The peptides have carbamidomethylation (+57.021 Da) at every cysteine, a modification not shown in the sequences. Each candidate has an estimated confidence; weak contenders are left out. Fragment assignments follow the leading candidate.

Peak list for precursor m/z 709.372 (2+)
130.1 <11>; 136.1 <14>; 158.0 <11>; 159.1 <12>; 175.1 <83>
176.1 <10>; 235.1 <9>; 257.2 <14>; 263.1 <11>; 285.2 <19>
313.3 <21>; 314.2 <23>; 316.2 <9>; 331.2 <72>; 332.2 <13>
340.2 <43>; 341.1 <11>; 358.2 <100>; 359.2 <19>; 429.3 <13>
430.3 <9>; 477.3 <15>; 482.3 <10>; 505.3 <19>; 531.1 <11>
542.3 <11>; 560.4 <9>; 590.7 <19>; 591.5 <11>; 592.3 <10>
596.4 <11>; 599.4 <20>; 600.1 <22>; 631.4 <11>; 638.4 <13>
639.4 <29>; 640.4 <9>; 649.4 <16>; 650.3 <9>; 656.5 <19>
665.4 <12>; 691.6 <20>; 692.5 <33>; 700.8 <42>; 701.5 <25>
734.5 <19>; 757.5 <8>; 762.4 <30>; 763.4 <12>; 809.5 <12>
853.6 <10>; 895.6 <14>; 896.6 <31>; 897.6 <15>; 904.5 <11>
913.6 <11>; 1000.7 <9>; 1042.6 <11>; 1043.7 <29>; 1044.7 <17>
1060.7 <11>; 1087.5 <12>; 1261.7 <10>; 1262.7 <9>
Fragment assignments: 175.1 is y1 +R, 331.2 is y2 +R, 656.5 is y5 +PLD, 913.6 is y8 +SGI, 1060.7 is y9 +F, 531.1 is y9 2+, 599.4 is y10 2+ +H, 358.2 is b3 +GYH, 505.3 is b4 +F, 592.3 is b5 +S, 649.4 is b6 +G, 762.4 is b7 +I, 1087.5 is b10 +PLD, 313.3 is y2-H2O, 314.2 is y2-NH3, 429.3 is y3-NH3, 542.3 is y4-NH3, 638.4 is y5-H2O, 639.4 is y5-NH3, 809.5 is y7-NH3, 895.6 is y8-H2O, 896.6 is y8-NH3, 1042.6 is y9-H2O, 1043.7 is y9-NH3, 340.2 is b3-H2O, 477.3 is a4, 734.5 is a7, 700.8 is precursor-H2O 2+, 136.1 is imm Y, 359.2 is b3 isotope, 640.4 is y5-NH3 isotope, 650.3 is b6 isotope, 763.4 is b7 isotope, 897.6 is y8-NH3 isotope, 1044.7 is y9-NH3 isotope
Proposed peptide: GYHFSGIPLDRR (0.99)
Theoretical neutral mass: 1416.7262 Da; Bonds covered: 8 of 11; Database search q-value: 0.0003; Protein match: Acetyl-CoA carboxylase, putative (Tb08.10K10.720, Q57YR7); Residues: 783-794; Taxon: Trypanosoma brucei; Measured neutral mass: 1416.729 Da; Residues the ladder does not order: G1-Y2, P8-D10

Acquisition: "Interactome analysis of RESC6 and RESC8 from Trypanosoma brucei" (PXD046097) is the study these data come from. Species of origin: Trypanosoma brucei. Recorded for this sample: strain: procyclic form 29-13; material: mitochondrial extract; extract: streptavidin pulldown of biotinylated proteins; genotype: RESC6-TurboID, RESC14 RNAi. Digestion protease: trypsin. The fragmentation method was HCD, and the measurements were made on Orbitrap Fusion Lumos. MS2 resolution: low (0.5 m/z tolerance).